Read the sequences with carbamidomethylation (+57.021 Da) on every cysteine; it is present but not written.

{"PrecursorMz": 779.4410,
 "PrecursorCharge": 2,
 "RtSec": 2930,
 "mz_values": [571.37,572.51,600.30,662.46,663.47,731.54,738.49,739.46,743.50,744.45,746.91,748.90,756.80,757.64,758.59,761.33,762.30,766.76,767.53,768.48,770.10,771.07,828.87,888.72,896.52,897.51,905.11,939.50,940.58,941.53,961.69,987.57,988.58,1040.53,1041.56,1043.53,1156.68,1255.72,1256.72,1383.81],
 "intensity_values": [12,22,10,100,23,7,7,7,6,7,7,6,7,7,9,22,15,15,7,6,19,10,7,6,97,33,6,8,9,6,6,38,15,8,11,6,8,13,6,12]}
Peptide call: SVVERPLDFLVQR
Probability: 99%
Theoretical neutral mass: 1556.8675 Da
Bonds covered: 7 of 12
Taxon: Chlamydomonas reinhardtii
Neutral mass: 1556.867 Da
Fragment assignments:
- 571.37: b5+
- 572.51: y9++
- 662.46: y5+
- 663.47: y5+ isotope
- 896.52: b8+
- 897.51: b8+ isotope
- 987.57: y8+
- 988.58: y8+ isotope
- 1043.53: b9+
- 1156.68: b10+
- 1255.72: b11+
- 1256.72: b11+ isotope
- 1383.81: b12+

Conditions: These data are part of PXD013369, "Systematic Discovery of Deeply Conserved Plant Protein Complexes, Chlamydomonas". Species of origin: Chlamydomonas reinhardtii. Conditions of this sample: run type: fraction series; material: whole cells; fraction: 50. Proteolysis: trypsin. Fragmentation was carried out by CID. Fragment m/z values are accurate only to about 0.5.